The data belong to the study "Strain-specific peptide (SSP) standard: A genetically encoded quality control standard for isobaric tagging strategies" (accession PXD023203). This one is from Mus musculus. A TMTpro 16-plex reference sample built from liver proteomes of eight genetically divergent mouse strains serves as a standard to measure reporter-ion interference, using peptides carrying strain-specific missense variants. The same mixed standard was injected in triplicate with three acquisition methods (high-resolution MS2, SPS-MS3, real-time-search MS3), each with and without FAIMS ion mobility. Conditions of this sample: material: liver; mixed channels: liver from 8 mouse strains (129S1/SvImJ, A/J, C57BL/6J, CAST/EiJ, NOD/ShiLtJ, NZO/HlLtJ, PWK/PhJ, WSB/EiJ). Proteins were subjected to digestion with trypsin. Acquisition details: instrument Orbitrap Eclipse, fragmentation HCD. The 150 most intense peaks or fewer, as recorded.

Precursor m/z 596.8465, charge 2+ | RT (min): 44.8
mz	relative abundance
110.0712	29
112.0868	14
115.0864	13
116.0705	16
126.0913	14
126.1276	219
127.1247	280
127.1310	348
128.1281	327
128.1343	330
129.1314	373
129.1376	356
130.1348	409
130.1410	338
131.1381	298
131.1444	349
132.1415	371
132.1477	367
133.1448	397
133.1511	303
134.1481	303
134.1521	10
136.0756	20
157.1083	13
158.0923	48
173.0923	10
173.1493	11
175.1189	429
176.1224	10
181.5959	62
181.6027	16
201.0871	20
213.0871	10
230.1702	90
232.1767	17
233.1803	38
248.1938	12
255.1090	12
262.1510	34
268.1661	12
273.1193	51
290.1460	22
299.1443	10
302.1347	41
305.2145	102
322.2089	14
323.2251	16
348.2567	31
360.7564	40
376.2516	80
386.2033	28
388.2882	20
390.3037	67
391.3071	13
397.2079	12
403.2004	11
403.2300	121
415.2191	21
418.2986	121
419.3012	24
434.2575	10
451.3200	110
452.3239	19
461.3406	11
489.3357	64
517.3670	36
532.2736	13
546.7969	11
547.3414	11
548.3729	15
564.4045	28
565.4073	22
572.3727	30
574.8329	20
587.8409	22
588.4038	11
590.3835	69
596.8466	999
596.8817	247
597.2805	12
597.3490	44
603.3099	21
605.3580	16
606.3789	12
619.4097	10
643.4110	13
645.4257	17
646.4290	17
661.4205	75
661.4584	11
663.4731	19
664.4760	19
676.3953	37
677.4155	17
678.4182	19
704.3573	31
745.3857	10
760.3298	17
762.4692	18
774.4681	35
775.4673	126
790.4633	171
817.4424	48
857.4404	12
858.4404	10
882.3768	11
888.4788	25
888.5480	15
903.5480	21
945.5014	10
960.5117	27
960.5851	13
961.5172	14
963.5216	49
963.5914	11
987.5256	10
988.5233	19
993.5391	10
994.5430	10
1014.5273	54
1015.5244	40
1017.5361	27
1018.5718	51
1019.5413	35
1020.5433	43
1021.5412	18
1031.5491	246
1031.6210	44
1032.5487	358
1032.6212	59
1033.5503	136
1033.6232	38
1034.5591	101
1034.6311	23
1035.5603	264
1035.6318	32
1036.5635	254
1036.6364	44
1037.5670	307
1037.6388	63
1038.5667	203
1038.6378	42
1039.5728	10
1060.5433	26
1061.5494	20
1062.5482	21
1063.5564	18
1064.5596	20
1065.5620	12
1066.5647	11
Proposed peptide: (tmtpro)-ALTAEIDR (confidence 99%)
Mods: a TMTpro tag on the N-terminus
Calculated mass: 1191.6784 Da
Mass error: +0.0 ppm
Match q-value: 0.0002
From protein: Arginine--tRNA ligase, cytoplasmic (Rars1, Q9D0I9)
Species: Mus musculus
Neutral mass: 1191.678 Da
Order not fixed by the main ion series: none
Peak labels:
112.09	imm R-NH3
126.13	reporter ion
127.12	reporter ion
127.13	reporter ion
128.13	reporter ion
128.13	reporter ion
129.13	reporter ion
129.14	reporter ion
130.13	reporter ion
130.14	reporter ion
131.14	reporter ion
131.14	reporter ion
132.14	reporter ion
132.15	reporter ion
133.14	reporter ion
133.15	reporter ion
134.15	reporter ion
134.15	reporter ion
157.11	y1-H2O+
158.09	y1-NH3+
175.12	y1+
176.12	y1+ 13C
273.12	y2-NH3+
290.15	y2+
302.13	int(TAE)
305.21	intact tag
348.26	a1+
376.25	b1+
386.20	y3-NH3+
403.23	y3+
415.22	int(LTAE)
461.34	a2+
489.34	b2+
532.27	y4+
572.37	b3-H2O+
587.84	prec-H2O++
590.38	b3+
596.85	prec++
597.35	prec++ 13C
603.31	y5+
643.41	b4-H2O+
661.42	b4+
704.36	y6+
762.47	a5+
790.46	b5+
817.44	y7+
903.55	b6+
1018.57	b7+